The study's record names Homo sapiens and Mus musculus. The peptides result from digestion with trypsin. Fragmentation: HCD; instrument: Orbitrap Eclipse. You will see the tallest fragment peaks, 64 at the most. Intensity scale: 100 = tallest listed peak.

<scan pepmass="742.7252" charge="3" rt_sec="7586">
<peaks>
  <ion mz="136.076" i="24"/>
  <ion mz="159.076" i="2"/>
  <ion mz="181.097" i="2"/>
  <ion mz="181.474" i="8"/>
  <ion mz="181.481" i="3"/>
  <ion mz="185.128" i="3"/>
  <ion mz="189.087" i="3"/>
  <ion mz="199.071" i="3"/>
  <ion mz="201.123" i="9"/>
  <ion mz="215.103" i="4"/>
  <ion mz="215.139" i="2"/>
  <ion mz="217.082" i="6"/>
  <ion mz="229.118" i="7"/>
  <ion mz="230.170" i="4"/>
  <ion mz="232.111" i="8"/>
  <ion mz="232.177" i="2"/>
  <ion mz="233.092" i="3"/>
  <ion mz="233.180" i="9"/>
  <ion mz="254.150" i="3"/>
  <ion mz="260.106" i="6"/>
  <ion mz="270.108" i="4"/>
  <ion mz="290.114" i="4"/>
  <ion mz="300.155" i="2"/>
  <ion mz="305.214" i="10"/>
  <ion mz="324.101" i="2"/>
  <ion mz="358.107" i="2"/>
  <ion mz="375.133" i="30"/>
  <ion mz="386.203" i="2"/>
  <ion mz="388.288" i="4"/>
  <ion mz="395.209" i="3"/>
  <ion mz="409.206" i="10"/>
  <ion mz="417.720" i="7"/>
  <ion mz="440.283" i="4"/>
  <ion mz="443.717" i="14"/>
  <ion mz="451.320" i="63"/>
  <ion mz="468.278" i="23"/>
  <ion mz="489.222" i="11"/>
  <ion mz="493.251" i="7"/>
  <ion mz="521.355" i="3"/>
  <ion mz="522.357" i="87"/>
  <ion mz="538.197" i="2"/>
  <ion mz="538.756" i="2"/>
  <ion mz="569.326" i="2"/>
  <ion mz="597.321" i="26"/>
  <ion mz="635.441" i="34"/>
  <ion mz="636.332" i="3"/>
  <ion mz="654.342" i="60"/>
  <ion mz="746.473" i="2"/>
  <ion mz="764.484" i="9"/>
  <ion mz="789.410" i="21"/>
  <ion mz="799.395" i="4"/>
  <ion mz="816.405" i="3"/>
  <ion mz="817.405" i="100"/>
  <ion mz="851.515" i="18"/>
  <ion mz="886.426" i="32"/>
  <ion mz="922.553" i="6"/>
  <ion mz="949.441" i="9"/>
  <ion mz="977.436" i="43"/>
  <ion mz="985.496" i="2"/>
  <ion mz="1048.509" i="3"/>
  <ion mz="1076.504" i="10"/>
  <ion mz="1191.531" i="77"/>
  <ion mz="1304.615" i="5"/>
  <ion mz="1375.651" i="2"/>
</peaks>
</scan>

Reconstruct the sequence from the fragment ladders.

The 3+ precursor at m/z 742.7252 corresponds to a neutral mass of 2225.154 Da.

Here is the y series, read from the C-terminus and starting from water plus a proton (19.018):
y1 451.320: +432.302 = K(+304.21)
y2 522.357: +71.037 = A
y3 635.441: +113.084 = L/I
y4 764.484: +129.043 = E
y5 851.515: +87.031 = S
y6 922.553: +71.038 = A
Last y ion to whole peptide (MH+): 1303.61 = a gap, not read here

b series from the N-terminal end, starting value H+ (1.007):
b1 468.278: +467.271 = Y with the terminal +304.21
b2 597.321: +129.043 = E
b3 654.342: +57.021 = G
b4 817.405: +163.063 = Y
b5 977.436: +160.031 = C(+57.02)
b6 1076.504: +99.068 = V
b7 1191.531: +115.027 = D
b8 1304.615: +113.084 = L/I
b9 1375.651: +71.036 = A

Matched to (tmtpro)-YEGYC(cam)VDLASEIAK(tmtpro), 2225.154 Da calc. Note that the steps do not separate L from I.

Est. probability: 99%
Peak identities:
m/z 451.320: y1
m/z 522.357: y2
m/z 635.441: y3
m/z 764.484: y4
m/z 851.515: y5
m/z 922.553: y6
m/z 468.278: b1
m/z 597.321: b2
m/z 654.342: b3
m/z 817.405: b4
m/z 977.436: b5
m/z 1076.504: b6
m/z 1191.531: b7
m/z 1304.615: b8
m/z 1375.651: b9
m/z 746.473: y4-H2O
m/z 636.332: b3-H2O
m/z 799.395: b4-H2O
m/z 440.283: a1
m/z 569.326: a2
m/z 789.410: a4
m/z 949.441: a5
m/z 1048.509: a6
m/z 159.076: int(AS)
m/z 185.128: int(LA)
m/z 189.087: int(SE-CO)
m/z 199.071: int(SE-H2O)
m/z 201.123: int(DL-CO)
m/z 215.103: int(VD)
m/z 217.082: int(SE)
m/z 229.118: int(DL)
m/z 232.111: int(C(cam)V-CO)
m/z 260.106: int(C(cam)V)
m/z 300.155: int(DLA)
m/z 324.101: int(YC(cam))
m/z 375.133: int(C(cam)VD)
m/z 538.197: int(YC(cam)VD)
m/z 136.076: Imm-Y
m/z 305.214: cleaved tag